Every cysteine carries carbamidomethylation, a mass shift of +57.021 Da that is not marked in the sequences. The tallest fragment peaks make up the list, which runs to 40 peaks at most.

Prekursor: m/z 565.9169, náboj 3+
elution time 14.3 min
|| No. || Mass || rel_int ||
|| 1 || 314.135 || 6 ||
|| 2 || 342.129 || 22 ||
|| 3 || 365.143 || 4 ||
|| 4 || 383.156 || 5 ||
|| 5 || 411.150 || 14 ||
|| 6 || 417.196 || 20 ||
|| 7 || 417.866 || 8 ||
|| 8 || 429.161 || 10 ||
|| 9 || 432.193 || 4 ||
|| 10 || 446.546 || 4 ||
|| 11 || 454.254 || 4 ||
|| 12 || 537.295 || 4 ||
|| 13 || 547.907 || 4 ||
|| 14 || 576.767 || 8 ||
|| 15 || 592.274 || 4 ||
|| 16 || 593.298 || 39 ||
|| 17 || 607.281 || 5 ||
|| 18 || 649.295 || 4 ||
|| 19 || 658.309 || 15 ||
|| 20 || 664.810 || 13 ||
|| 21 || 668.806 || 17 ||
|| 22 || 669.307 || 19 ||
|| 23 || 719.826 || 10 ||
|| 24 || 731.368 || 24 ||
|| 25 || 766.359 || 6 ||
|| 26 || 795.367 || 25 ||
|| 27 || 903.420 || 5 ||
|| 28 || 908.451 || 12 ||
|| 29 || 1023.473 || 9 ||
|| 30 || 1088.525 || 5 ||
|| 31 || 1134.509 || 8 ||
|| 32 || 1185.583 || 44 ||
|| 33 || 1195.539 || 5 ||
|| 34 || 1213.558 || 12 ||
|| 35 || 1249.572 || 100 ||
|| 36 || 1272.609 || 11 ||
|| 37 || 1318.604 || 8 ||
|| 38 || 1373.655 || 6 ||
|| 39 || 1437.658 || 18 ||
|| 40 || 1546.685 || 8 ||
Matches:
1. EETSPEDIHGM(ox)HAAR (prob. 0.99)
Elemental formula: C68H106N22O27S | Calculated monoisotopic mass: 1694.7318 Da | Species: Caulobacter vibrioides | Measured neutral mass: 1694.729 Da
Identified fragments: int. SPE (314.135), b3-H2O (342.129), b4-H2O (429.161), y4 (454.254), y10 2+ (576.767), int. PEDIH (592.274), int. PEDIHG (649.295), y6 (658.309), y12 2+ (668.806), y12 2+ isotope (669.307), y7-CH4SO (731.368), y7 (795.367), y8 (908.451), y9 (1023.473), y10-CH4SO (1088.525), y10-H2O (1134.509), y11 (1249.572), y12-CH4SO (1272.609), y12-H2O (1318.604), y13-CH4SO (1373.655), y13 (1437.658)

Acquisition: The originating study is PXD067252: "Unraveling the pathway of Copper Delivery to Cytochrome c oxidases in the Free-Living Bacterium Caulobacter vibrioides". The analysed material came from Caulobacter vibrioides NA1000. Experimental condition: strain: NA1000; material: whole cells. Digestion enzyme: trypsin. Instrument = timsTOF Pro.